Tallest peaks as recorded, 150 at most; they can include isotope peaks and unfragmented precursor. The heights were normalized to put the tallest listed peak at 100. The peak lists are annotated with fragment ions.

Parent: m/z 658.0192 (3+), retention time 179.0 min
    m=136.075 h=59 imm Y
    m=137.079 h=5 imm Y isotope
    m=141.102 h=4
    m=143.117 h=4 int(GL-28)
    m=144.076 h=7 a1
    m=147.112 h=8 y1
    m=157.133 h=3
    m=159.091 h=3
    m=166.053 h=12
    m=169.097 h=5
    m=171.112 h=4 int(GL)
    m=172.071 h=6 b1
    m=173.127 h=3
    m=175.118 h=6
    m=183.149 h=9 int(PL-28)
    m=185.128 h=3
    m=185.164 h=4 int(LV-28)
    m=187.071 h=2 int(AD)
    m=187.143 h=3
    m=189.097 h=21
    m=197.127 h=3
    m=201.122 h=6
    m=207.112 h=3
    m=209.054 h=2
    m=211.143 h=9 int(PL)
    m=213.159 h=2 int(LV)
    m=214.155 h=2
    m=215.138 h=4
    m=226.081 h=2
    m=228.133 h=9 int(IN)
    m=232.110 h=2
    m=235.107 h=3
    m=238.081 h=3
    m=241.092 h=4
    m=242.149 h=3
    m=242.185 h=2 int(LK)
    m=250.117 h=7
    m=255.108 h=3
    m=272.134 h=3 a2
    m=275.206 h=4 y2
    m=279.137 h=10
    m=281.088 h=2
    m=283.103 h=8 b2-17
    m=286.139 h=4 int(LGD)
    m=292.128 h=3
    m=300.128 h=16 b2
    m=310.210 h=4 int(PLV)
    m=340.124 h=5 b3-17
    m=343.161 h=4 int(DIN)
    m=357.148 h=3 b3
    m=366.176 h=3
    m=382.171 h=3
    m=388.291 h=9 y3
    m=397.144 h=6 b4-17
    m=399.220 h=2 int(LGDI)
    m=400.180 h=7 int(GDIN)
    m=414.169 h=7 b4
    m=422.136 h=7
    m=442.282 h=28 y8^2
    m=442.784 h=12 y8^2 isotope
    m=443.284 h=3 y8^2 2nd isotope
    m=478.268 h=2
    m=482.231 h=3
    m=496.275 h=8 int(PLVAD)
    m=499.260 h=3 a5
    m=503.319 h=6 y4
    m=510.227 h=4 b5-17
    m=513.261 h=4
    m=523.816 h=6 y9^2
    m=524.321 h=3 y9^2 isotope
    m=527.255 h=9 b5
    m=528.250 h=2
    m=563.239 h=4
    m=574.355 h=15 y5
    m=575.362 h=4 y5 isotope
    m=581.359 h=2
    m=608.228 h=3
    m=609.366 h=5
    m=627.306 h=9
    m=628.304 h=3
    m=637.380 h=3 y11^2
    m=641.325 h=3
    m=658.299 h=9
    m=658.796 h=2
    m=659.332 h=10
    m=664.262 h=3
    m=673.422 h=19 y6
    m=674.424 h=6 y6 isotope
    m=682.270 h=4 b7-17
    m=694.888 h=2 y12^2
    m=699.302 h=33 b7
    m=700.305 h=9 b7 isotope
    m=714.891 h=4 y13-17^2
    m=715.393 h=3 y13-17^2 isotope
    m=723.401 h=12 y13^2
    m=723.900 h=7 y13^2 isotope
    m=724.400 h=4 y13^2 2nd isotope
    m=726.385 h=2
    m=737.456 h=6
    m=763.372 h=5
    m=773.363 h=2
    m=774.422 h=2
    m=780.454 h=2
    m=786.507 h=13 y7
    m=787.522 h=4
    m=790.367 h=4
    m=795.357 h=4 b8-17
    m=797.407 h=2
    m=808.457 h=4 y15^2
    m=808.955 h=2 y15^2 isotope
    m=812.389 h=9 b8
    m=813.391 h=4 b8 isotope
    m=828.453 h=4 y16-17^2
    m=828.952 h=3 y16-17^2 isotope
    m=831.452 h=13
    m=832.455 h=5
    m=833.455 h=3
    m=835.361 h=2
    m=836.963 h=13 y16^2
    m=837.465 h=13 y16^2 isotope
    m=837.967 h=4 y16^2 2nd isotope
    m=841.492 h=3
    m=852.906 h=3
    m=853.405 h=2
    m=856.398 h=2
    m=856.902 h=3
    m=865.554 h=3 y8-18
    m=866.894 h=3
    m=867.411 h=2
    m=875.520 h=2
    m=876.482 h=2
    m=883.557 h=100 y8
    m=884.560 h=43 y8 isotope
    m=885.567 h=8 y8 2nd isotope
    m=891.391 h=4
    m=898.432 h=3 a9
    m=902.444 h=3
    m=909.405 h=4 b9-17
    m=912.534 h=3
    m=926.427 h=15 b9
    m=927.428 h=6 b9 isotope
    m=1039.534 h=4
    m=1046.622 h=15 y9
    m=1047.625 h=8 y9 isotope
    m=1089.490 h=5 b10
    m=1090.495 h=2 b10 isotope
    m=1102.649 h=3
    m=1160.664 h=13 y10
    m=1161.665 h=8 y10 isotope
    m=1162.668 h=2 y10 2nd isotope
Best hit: [Carbamidomethyl]-NQGGLGDINYPLVADLKK
Confidence: likely
Also possible: -
Measured neutral mass: 1971.036 Da

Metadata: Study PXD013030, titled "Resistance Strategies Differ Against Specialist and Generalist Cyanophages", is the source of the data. The sample: organism: Synechococcus; treatment: cyanophage infection. The protease used was trypsin. Acquisition: HCD on Q Exactive.